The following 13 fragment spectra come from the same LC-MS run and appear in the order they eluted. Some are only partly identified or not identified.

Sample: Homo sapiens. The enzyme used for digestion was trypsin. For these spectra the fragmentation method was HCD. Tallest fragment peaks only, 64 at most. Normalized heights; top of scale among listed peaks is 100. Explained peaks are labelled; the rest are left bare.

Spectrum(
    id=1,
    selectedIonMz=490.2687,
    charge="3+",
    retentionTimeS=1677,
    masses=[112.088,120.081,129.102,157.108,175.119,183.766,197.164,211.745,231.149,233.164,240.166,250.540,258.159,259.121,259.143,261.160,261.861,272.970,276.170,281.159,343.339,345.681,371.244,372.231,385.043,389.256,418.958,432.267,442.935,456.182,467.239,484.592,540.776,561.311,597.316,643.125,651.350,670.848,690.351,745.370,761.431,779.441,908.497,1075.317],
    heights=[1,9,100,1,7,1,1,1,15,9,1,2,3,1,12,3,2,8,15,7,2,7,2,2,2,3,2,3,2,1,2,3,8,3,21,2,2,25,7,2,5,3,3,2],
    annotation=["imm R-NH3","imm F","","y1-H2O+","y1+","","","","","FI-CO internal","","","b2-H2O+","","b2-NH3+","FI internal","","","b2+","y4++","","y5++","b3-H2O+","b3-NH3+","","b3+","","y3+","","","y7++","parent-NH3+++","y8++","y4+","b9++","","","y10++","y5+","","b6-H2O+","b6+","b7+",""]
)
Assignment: KFIFKDEERTR - confident, 99%
Modifications: none; Theoretical neutral mass: 1467.7834 Da; Bond coverage: 9 of 10

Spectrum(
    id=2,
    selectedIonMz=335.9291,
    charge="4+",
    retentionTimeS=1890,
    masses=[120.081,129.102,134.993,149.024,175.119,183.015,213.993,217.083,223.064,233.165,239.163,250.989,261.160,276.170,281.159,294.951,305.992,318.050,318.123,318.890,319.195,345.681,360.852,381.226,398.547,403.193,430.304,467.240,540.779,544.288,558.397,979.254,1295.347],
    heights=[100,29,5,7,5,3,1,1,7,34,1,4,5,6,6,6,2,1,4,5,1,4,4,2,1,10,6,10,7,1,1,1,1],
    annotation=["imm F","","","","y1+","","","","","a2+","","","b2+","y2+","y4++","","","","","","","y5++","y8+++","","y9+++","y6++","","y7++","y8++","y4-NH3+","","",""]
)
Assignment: FIFKDEERTR - confident, 99%
Modifications: none; Theoretical neutral mass: 1339.6884 Da; Bond coverage: 8 of 9

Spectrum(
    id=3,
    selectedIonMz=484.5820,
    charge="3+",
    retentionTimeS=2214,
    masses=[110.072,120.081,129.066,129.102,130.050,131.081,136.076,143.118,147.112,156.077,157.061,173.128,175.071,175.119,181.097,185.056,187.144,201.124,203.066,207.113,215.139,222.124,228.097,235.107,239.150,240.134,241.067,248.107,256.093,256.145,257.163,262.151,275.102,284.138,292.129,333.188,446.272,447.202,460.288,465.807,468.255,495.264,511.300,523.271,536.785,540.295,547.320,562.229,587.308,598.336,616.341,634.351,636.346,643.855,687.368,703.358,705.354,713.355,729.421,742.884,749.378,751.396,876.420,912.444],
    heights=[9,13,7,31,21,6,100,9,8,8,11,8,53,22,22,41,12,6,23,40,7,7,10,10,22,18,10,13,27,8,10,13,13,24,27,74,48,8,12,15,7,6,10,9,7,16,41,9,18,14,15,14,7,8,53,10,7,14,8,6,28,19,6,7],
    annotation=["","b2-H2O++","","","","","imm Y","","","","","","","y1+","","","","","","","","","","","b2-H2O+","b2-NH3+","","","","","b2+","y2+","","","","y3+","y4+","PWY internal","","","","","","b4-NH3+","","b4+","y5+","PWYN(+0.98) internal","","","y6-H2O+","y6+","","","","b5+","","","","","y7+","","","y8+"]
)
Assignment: KQPWYN(+0.98)STLASR - confident, 99%
Modifications: deamidation on N6; Theoretical neutral mass: 1450.7205 Da; Bond coverage: 9 of 11

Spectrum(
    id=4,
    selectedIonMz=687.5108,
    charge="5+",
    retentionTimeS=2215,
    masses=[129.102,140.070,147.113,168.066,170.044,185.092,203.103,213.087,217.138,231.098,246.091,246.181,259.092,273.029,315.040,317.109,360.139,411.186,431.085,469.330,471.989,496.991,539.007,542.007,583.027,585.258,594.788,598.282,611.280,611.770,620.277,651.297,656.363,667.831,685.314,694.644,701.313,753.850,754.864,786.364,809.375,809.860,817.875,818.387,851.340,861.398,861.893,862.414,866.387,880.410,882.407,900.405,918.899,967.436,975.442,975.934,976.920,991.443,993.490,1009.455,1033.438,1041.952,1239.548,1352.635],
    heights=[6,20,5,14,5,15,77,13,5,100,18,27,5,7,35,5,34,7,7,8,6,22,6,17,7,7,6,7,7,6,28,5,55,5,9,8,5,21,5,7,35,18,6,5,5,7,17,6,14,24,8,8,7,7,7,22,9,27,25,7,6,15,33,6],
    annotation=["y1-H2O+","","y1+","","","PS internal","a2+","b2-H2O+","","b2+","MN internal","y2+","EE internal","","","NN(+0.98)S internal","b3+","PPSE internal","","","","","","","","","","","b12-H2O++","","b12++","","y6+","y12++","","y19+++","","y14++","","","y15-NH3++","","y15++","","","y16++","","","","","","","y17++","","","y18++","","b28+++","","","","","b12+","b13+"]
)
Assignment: TEEPTVHSSEAAIMNN(+0.98)SQGDGEHFAHPPSEVK - possible, 55%; or TEEPTVHSSEAAIMN(+0.98)NSQGDGEHFAHPPSEVK - unlikely, 20%; or TEEPTVHSSEAAIMNNSQ(+0.98)GDGEHFAHPPSEVK - unlikely, 15%

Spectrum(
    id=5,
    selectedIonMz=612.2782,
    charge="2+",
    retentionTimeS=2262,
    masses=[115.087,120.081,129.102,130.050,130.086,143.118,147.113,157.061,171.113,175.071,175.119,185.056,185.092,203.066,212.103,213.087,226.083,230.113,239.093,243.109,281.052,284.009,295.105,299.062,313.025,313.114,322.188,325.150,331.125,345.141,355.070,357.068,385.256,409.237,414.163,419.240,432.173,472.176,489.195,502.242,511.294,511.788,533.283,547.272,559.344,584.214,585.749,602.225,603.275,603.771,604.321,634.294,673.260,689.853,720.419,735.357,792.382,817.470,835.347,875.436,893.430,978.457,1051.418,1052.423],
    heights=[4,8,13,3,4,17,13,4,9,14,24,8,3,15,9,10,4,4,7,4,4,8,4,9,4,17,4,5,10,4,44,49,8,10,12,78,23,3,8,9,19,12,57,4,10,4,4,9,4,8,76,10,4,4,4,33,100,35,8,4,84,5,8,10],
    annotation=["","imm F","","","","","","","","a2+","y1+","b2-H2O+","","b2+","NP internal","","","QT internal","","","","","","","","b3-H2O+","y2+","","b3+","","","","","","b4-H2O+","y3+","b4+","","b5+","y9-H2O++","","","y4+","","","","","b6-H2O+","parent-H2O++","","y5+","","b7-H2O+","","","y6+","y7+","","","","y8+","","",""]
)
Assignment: DSQTGMANPFR - confident, 99%
Modifications: none; Theoretical neutral mass: 1222.5401 Da; Bond coverage: 9 of 10

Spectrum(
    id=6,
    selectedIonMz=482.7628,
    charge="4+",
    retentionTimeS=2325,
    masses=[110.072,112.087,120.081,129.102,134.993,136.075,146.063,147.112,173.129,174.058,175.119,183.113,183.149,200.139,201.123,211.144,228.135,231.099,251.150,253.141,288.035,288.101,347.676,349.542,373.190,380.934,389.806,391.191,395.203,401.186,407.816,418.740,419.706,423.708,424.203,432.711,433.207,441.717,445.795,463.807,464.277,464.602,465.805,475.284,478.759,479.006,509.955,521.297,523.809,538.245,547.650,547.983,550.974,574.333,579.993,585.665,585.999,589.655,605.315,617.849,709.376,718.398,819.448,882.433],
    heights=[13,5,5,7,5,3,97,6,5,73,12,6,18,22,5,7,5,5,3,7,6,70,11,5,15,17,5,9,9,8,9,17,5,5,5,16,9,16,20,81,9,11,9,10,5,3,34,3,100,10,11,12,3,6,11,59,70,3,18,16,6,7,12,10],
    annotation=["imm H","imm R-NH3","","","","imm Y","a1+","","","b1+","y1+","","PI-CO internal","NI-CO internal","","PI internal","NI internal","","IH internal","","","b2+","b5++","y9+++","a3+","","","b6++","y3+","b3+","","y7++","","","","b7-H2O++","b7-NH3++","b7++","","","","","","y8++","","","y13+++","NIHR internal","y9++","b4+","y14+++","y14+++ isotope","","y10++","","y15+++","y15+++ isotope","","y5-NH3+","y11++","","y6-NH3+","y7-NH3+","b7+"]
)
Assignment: (+42.01)-MNIHRSTPITIARYGR - confident, 99%
Modifications: acetylation on the N-terminus; Theoretical neutral mass: 1927.0210 Da; Bond coverage: 11 of 15

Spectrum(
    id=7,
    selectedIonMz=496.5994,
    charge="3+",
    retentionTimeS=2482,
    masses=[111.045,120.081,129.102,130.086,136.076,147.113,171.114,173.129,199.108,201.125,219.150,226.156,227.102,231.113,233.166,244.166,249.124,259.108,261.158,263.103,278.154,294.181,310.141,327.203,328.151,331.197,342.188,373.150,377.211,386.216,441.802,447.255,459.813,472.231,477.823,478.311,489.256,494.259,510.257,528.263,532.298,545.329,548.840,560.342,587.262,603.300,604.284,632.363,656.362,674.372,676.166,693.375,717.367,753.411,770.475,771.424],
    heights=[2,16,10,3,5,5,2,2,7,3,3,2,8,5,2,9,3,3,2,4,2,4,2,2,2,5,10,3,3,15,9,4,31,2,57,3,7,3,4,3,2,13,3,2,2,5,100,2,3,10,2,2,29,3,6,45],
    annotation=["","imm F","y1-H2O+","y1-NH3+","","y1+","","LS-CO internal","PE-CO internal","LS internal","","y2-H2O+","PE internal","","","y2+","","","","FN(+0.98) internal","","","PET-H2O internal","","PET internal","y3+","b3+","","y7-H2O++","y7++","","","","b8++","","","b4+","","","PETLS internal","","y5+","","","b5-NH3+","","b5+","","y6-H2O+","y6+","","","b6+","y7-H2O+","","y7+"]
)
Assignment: RGQFN(+0.98)IPETLSPK - confident, 99%
Modifications: deamidation on N5; Theoretical neutral mass: 1486.7780 Da; Bond coverage: 9 of 12

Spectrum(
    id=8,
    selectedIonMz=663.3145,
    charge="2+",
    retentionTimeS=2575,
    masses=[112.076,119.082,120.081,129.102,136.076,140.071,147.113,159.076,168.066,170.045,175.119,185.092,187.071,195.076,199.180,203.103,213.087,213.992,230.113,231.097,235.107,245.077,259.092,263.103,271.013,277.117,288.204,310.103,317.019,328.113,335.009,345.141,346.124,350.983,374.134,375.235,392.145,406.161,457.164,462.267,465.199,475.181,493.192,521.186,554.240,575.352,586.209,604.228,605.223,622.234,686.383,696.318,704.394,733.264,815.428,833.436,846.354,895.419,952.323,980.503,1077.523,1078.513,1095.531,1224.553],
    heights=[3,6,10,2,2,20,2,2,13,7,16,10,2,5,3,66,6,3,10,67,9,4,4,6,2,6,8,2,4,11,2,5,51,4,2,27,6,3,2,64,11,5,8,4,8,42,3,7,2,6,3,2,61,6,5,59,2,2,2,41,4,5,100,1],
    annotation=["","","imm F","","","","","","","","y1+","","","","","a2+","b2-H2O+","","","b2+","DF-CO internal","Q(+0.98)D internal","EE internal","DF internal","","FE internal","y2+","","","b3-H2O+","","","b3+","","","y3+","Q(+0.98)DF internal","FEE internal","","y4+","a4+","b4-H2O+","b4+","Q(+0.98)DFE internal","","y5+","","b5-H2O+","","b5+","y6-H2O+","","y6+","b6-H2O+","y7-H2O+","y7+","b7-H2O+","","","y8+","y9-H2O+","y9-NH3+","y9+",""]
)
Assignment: TQ(+0.98)DFEELSSIR - confident, 99%
Modifications: deamidation on Q2; Theoretical neutral mass: 1324.6147 Da; Bond coverage: 9 of 10

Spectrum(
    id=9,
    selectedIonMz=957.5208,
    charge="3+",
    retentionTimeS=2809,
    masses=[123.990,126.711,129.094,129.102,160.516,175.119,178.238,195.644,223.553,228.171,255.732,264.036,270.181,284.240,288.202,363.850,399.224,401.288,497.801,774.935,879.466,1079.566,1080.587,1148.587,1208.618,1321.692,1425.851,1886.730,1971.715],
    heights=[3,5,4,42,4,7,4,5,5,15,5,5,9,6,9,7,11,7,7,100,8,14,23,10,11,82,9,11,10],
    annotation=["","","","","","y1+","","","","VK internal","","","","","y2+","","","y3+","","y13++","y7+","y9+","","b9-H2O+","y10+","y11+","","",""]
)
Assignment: FIFKDEERTRVKLESLEDAYILR - probable, 90%
Modifications: none; Theoretical neutral mass: 2869.5338 Da; Bond coverage: 8 of 22

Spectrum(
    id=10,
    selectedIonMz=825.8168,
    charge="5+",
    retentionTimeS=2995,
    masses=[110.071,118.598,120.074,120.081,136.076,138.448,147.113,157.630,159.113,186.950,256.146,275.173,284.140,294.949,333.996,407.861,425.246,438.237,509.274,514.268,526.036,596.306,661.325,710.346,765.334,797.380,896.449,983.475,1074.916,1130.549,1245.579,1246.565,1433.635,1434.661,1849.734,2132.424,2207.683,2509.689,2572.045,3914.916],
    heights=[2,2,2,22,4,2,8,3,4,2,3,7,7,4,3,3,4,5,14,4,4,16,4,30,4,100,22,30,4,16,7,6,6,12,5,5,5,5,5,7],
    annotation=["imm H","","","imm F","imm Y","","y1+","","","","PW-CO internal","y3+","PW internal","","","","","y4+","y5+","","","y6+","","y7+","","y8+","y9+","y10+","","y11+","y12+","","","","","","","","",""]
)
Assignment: SILRREPSERLTSQEILDHPWFSTDFSVSNSAYGAK isolated at M+1 - probable, 90%
Modifications: none; Theoretical neutral mass: 4123.0399 Da; Bond coverage: 11 of 35

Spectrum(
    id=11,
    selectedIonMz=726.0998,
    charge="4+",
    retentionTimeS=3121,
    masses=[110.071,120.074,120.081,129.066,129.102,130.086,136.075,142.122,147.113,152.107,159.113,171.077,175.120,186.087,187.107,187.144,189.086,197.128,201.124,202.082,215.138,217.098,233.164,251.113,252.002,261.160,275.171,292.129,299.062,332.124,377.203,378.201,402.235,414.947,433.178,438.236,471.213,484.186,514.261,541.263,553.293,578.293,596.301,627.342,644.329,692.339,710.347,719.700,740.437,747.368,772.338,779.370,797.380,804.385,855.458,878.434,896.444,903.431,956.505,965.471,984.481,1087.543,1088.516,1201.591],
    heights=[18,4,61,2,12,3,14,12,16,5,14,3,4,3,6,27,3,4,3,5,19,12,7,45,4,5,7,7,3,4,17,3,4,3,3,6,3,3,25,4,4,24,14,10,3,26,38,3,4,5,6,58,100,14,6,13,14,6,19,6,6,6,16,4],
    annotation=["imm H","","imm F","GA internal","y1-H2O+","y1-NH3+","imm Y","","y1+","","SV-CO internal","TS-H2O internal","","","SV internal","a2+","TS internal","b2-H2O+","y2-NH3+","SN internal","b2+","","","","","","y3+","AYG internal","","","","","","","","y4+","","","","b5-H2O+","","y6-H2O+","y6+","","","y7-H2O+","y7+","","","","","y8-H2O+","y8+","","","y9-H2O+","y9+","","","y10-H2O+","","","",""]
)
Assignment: LTSQEILDHPWFSTDFSVSNSAYGAK isolated at M+1 - probable, 90%
Modifications: none; Theoretical neutral mass: 2899.3665 Da; Bond coverage: 8 of 25

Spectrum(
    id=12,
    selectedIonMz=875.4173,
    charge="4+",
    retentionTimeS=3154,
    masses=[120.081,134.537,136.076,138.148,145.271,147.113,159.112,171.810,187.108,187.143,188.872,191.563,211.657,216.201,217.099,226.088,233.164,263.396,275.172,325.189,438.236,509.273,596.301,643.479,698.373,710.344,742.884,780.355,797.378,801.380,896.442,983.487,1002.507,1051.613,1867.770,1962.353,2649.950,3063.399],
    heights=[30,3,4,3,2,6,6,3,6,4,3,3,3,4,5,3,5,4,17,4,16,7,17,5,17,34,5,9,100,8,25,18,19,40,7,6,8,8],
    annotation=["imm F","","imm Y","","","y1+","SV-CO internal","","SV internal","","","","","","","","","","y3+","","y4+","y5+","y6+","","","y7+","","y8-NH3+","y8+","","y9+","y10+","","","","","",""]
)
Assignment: EPSERLTSQEILDHPWFSTDFSVSNSAYGAK - probable, 90%
Modifications: none; Theoretical neutral mass: 3497.6375 Da; Bond coverage: 9 of 30

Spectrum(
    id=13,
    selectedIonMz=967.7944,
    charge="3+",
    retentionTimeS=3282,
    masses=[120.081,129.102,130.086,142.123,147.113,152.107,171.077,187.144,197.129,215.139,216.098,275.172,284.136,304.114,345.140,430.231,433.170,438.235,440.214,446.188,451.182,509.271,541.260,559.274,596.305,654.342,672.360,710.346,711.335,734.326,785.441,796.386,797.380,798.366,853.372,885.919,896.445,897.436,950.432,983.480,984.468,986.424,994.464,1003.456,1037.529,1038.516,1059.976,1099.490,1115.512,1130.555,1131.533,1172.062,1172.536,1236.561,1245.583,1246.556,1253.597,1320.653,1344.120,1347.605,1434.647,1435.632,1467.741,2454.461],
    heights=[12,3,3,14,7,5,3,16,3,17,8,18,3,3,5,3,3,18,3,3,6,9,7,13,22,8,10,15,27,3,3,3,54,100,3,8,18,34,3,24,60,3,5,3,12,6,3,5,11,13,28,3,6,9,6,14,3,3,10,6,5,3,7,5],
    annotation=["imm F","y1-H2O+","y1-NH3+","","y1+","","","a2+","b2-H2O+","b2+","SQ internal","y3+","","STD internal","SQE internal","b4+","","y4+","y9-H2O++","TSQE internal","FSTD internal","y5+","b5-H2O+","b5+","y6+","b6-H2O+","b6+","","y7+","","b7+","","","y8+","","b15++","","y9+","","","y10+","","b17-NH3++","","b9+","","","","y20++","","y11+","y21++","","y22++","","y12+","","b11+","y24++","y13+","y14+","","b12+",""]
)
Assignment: LTSQEILDHPWFSTDFSVSN(+0.98)SAYGAK - confident, 99%
Modifications: deamidation on N20; Theoretical neutral mass: 2900.3505 Da; Bond coverage: 20 of 25